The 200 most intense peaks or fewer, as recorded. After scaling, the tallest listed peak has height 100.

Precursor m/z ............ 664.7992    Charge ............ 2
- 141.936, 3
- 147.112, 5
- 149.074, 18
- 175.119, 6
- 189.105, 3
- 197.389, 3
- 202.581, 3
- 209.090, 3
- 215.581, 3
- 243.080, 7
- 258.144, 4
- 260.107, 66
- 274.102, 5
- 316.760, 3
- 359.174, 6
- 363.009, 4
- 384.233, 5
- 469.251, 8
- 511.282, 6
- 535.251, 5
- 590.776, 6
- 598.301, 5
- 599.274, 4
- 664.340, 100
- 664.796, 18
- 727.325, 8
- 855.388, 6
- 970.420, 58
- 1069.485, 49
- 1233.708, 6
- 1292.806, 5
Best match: MQVDQEEGHQK - 99%
Formula: C53H85N17O21S
Cleavages seen: 8 of 10
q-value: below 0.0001
From protein: Heat shock 70 kDa protein 4L (HSPA4L, O95757)
Residues: 529-539
Order not fixed by the main ion series: G8-Q10
Peak labels:
147.112,y1 +K
469.251,y4 +GHQ
598.301,y5 +E
727.325,y6 +E
855.388,y7 +Q
970.420,y8 +D
1069.485,y9 +V
535.251,y9 2+
599.274,y10 2+ +Q
260.107,b2 +MQ
359.174,b3 +V
258.144,y2-NH3
590.776,y10-NH3 2+
243.080,b2-NH3
664.796,parent 2+

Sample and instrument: Taxon: Homo sapiens. Proteins were proteolysed with trypsin. Note that the instrument was Q Exactive. Note that fragments of known charge are reported as if singly charged.